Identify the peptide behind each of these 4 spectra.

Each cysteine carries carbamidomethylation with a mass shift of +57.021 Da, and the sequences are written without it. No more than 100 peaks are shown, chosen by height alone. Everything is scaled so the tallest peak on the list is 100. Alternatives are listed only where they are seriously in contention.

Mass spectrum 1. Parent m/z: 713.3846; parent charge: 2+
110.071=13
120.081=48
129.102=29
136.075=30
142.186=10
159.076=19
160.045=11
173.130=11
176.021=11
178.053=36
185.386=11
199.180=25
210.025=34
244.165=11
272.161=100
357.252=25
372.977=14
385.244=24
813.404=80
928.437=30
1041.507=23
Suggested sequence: TGLLIDPYFSATK, probable
Formula: C67H104N14O20; Intensity explained: 66%; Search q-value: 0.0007; Order not shown by the fragments: T1-G2, P7-K13
Annotated peaks:
120.081	Imm-F
129.102	y1-18
136.075	Imm-Y
159.076	b2
244.165	a3
272.161	b3
385.244	b4
813.404	y7
928.437	y8
1041.507	y9

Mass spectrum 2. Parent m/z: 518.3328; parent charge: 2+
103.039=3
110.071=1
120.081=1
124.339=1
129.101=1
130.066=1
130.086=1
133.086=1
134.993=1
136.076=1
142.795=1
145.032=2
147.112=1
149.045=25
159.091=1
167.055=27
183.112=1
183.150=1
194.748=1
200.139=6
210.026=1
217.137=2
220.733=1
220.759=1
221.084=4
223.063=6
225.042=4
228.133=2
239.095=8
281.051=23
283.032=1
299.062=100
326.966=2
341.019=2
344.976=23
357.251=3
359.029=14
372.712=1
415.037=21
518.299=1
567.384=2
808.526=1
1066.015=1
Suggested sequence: NILQPLPLK, probable
Formula: C49H86N12O12; Intensity explained: 5%; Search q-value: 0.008; Order not shown by the fragments: N1-I2, L3-Q4, P5-L6, P7-L8
Annotated peaks:
129.101	y1-18
130.086	y1-17
147.112	y1
200.139	a2
228.133	b2
357.251	y3
567.384	y5
808.526	y7

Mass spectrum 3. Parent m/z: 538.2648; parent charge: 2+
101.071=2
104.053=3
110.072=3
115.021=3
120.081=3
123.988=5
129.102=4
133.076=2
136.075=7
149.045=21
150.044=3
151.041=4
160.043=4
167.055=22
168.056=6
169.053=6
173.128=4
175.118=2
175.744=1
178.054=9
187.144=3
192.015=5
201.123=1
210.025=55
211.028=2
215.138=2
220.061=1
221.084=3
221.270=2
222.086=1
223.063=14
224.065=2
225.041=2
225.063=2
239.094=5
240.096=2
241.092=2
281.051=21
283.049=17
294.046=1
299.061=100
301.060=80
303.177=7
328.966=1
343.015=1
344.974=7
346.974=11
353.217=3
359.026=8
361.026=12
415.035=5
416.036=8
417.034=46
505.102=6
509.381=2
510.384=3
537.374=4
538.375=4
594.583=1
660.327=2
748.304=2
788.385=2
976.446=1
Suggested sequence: VGMQELDQR, probable
Formula: C43H74N14O16S; Intensity explained: 4%; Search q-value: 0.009; Order not shown by the fragments: G2-M3, E5-D7
Annotated peaks:
101.071	Imm-Q
104.053	Imm-M
129.102	a2
175.118	y1
303.177	y2
660.327	y5
788.385	y6
976.446	y8

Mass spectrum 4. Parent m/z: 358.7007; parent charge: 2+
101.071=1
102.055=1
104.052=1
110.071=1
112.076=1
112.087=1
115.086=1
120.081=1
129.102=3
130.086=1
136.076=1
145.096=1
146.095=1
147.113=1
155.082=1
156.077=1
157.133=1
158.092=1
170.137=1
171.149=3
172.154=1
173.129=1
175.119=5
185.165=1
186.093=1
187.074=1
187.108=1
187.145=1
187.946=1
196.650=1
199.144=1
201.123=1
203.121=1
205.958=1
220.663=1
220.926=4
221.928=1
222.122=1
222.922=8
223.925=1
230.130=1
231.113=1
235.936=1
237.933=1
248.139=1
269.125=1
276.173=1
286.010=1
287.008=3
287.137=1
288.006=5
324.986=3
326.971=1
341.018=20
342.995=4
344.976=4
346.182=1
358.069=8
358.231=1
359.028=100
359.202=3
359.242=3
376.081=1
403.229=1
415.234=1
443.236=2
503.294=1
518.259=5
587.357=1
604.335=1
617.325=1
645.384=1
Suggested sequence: VVDAANK, probable
Formula: C30H53N9O11; Intensity explained: 7%; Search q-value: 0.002; Order not shown by the fragments: A4-N6
Annotated peaks:
129.102	y1-18
130.086	y1-17
147.113	y1
171.149	a2
172.154	a2+i
199.144	b2
403.229	y4
518.259	y5
617.325	y6

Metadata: Protein cleavage by trypsin. The experiment used Orbitrap Fusion as its mass spectrometer. Peaks come from MaxQuant's processed lists, in which most multiply charged fragments are given as 1+.